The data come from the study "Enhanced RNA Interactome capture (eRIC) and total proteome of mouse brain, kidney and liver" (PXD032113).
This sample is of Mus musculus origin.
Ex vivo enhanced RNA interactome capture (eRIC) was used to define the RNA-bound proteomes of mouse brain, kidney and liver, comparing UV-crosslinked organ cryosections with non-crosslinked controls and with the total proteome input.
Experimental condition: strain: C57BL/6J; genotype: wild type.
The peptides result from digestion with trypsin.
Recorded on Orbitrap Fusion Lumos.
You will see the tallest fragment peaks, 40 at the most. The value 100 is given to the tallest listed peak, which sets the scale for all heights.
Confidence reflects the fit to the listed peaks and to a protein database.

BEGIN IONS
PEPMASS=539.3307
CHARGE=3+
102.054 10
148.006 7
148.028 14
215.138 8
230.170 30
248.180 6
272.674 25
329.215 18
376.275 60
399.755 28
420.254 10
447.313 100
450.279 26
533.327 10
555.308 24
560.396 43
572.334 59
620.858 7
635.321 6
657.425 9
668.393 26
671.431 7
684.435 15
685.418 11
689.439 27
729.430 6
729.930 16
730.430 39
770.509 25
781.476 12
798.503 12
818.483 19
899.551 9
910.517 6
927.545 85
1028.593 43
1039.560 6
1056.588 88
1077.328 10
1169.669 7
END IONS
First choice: [TMT6plex]-RGEILEEIAK[TMT6plex]
Conf.: 0.99
Mods: a TMT 6/10/11-plex tag on the N-terminus and a TMT 6/10/11-plex tag on K10 | Share of listed intensity explained: 79% | Cleavages seen: 7 of 9 | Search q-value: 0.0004 | Protein: RNA-binding protein 47 (Rbm47, Q91WT8) | Protein's organism: Mus musculus | Residues whose order the peaks leave open: R1-E3
Peak assignments: 102.054 [immonium E] | 230.170 [cleaved tag] | 376.275 [y1] | 399.755 [b5^2+] | 447.313 [y2] | 533.327 [p-18^3+] | 555.308 [b3-17] | 560.396 [y3] | 572.334 [b3] | 620.858 [b9^2+] | 657.425 [a4] | 668.393 [b4-17] | 671.431 [y4-18] | 685.418 [b4] | 689.439 [y4] | 770.509 [a5] | 781.476 [b5-17] | 798.503 [b5] | 818.483 [y5] | 899.551 [a6] | 910.517 [b6-17] | 927.545 [b6] | 1028.593 [a7] | 1039.560 [b7-17] | 1056.588 [b7] | 1169.669 [b8]